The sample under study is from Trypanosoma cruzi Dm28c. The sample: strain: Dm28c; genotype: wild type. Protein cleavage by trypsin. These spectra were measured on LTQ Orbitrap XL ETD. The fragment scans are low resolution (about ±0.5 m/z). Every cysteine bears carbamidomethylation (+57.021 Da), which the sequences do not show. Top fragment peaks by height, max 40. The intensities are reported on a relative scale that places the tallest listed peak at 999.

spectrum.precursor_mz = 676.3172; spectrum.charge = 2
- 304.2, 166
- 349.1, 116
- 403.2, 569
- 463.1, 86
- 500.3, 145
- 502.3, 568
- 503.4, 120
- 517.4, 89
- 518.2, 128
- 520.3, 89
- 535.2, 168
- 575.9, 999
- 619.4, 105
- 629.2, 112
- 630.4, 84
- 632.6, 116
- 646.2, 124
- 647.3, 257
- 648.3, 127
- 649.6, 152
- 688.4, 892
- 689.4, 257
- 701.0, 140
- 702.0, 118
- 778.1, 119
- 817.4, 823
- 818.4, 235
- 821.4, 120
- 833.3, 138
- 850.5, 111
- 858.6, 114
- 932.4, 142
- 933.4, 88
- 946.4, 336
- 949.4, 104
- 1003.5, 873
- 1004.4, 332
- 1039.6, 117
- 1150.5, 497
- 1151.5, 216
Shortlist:
1) SNFGEEWVVER | 0.99
Formula: C60H86N16O20
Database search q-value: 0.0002
Measured neutral mass: 1350.620 Da
Peak identities: 575.9 y9^2 | 688.4 y5 | 1003.5 y8 | 817.4 y6 | 403.2 y3 | 502.3 y4 | 1150.5 y9 | 946.4 y7 | 1004.4 y8 13C | 647.3 b6-17 | 689.4 y5 13C | 818.4 y6 13C | 1151.5 y9 13C | 535.2 b5 | 304.2 y2 | 932.4 b8-17 | 833.3 b7-17 | 518.2 b5-17 | 648.3 b6-17 13C | 646.2 b6-18 | 503.4 y4 13C | 349.1 b3 | 850.5 b7 | 949.4 b8 | 933.4 b8-17 13C